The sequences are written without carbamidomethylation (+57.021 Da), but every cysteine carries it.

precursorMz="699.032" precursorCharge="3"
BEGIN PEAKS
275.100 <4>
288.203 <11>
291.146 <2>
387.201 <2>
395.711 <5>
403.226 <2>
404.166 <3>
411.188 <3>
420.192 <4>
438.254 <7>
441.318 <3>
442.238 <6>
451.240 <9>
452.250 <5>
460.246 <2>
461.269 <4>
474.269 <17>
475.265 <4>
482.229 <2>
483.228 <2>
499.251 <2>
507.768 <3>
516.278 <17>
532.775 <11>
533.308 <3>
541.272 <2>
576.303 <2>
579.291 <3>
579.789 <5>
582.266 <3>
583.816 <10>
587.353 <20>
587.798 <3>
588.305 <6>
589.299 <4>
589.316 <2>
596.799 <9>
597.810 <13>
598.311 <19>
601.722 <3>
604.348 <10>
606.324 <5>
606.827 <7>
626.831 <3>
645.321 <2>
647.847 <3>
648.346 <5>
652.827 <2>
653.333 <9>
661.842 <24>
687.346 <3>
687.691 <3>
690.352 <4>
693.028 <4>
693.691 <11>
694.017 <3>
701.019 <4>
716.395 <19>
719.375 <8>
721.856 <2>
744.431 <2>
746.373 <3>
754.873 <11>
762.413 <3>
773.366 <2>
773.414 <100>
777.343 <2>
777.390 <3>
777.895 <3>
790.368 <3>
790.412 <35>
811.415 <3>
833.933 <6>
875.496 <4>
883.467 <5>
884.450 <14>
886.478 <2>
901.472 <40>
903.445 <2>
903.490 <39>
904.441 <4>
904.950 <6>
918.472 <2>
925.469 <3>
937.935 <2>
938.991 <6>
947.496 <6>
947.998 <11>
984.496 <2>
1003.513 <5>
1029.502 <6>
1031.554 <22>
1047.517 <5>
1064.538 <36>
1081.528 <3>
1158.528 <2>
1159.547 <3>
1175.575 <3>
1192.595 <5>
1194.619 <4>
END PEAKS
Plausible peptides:
  KKFEADAIQYQGEIADIR - firm
Formula: C93H147N25O30; Intensity explained: 74%; Observed mass: 2094.074 Da; Order not shown by the fragments: K1-E4, I17-R18
What each peak is: 288.203 -> y2, 403.226 -> y3, 474.269 -> y4, 587.353 -> y5, 716.395 -> y6, 773.414 -> y7, 901.472 -> y8, 451.240 -> y8^2, 1064.538 -> y9, 532.775 -> y9^2, 1192.595 -> y10, 596.799 -> y10^2, 653.333 -> y11^2, 746.373 -> y13^2, 533.308 -> b4, 604.348 -> b5, 719.375 -> b6, 790.412 -> b7, 395.711 -> b7^2, 903.490 -> b8, 452.250 -> b8^2, 1031.554 -> b9, 516.278 -> b9^2, 1194.619 -> b10, 597.810 -> b10^2, 661.842 -> b11^2, 690.352 -> b12^2, 754.873 -> b13^2, 811.415 -> b14^2, 904.441 -> b16^2, 883.467 -> y8-H2O, 884.450 -> y8-NH3, 442.238 -> y8-H2O^2, 1047.517 -> y9-NH3, 1175.575 -> y10-NH3, 587.798 -> y10-H2O^2, 387.201 -> b7-NH3^2, 886.478 -> b8-NH3, 507.768 -> b9-NH3^2, 589.299 -> b10-NH3^2, 652.827 -> b11-H2O^2, 762.413 -> a7, 875.496 -> a8, 693.028 -> precursor-H2O^3, 598.311 -> b10^2 isotope, 904.950 -> b16^2 isotope

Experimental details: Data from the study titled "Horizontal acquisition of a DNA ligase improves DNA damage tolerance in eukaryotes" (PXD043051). Sample organism: Adineta vaga. Sample details: material: whole animal soluble protein extract. Cleaved with trypsin. Source instrument: timsTOF Pro.